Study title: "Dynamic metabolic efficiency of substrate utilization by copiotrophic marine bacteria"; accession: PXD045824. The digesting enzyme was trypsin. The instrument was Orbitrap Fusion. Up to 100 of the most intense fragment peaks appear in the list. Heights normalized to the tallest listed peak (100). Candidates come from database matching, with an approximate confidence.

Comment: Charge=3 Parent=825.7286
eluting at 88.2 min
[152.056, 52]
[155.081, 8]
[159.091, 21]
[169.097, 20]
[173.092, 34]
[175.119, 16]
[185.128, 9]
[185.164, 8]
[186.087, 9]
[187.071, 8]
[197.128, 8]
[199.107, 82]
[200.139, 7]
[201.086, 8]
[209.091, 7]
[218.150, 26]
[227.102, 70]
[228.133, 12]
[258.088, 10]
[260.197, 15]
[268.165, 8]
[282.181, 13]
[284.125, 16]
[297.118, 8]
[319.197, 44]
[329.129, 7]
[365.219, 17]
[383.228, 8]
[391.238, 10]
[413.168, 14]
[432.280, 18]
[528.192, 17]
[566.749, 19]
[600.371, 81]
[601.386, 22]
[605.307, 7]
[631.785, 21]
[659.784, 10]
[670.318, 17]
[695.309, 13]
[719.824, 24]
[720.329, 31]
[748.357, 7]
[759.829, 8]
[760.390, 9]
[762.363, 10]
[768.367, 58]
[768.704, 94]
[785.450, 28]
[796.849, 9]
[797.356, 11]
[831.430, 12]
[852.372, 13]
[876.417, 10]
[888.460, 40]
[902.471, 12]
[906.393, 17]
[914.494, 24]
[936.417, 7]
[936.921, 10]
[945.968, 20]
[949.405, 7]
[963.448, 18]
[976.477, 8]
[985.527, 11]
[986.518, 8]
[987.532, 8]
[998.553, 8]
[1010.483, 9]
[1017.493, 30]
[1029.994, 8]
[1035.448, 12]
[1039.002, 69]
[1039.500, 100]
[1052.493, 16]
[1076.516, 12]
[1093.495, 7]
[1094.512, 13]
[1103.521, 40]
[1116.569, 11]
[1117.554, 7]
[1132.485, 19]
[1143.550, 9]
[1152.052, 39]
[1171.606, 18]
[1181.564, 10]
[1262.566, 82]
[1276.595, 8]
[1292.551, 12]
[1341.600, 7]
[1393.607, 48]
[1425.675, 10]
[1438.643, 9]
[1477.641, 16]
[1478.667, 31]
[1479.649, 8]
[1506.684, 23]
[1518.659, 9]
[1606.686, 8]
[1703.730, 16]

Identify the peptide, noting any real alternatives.
ATPEGEDGYRIDWAEGQPALTAK 99%

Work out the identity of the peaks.
| m/z | ion |
|---|---|
| 155.081 | b2-H2O |
| 159.091 | imm W |
| 173.092 | b2 |
| 200.139 | y2-H2O |
| 218.150 | y2 |
| 282.181 | int PAL |
| 284.125 | int PEG |
| 319.197 | y3 |
| 383.228 | int PALT |
| 413.168 | int PEGE |
| 432.280 | y4 |
| 528.192 | int PEGED |
| 600.371 | y6 |
| 768.367 | y21+++ |
| 768.704 | y21+++ iso1 |
| 785.450 | y8 |
| 888.460 | y16++ |
| 914.494 | y9 |
| 945.968 | y17++ |
| 985.527 | y10 |
| 1010.483 | y18++ |
| 1029.994 | y19-H2O++ |
| 1039.002 | y19++ |
| 1039.500 | y19++ iso1 |
| 1094.512 | y20-H2O++ |
| 1103.521 | y20++ |
| 1152.052 | y21++ |
| 1171.606 | y11 |